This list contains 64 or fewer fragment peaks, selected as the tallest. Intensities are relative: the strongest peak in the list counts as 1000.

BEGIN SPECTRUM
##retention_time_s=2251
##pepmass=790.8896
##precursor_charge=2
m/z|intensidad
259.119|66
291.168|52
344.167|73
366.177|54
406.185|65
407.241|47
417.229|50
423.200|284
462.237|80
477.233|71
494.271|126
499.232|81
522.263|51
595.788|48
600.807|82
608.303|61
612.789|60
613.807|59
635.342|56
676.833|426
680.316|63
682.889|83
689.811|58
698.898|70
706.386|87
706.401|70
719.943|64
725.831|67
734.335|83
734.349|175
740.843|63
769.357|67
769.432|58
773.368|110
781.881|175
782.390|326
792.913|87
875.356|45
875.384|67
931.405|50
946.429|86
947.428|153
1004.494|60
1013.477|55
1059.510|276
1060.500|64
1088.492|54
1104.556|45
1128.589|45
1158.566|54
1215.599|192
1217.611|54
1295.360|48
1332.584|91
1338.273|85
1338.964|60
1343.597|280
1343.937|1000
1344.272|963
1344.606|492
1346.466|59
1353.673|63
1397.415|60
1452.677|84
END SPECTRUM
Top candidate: unknown
Precursor neutral mass: 1579.765 Da

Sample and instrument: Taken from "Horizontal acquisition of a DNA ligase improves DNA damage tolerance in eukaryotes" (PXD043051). In terms of species, the sample is from Adineta vaga. The peptides result from digestion with trypsin. Mass spectrometer: timsTOF Pro.